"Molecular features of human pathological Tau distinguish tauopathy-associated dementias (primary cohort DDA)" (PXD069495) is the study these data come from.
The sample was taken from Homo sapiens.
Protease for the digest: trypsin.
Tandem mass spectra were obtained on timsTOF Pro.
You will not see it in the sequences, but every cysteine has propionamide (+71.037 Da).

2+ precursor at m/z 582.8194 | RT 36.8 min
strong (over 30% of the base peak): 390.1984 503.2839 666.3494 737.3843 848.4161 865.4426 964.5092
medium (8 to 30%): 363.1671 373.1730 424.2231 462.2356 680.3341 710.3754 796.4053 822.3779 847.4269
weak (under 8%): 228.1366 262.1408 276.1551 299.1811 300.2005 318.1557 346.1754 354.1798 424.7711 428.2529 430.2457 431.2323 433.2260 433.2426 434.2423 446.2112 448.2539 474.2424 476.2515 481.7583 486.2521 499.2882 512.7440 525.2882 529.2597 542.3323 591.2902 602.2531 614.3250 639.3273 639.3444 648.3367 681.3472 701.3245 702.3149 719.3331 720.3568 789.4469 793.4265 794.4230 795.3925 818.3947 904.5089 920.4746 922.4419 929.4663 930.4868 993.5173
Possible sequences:
#1 TVVQAYINEK	99%
Modifications: none
Formula: C52H85N13O17
Precursor error: +4.8 ppm
Bond coverage: 7 of 9
Precursor neutral mass: 1163.624 Da
Stretches of unproven order: T1-V2, E9-K10
Peak annotations: {"y6": 737.3843, "y8": 964.5092, "y7": 865.4426, "y5": 666.3494, "y4": 503.2839, "y7-NH3": 848.4161, "y3": 390.1984, "y7-H2O^2": 424.2231, "internal QAY": 363.1671, "y7-H2O": 847.4269, "y3-NH3": 373.1730, "internal VQAY": 462.2356, "internal QAYI": 476.2515, "y6-NH3": 720.3568, "y7^2": 433.2260, "internal VQ": 228.1366, "y8-NH3^2": 474.2424, "b5": 499.2882, "y5-H2O": 648.3367, "y2": 276.1551, "y4-NH3": 486.2521, "b4": 428.2529}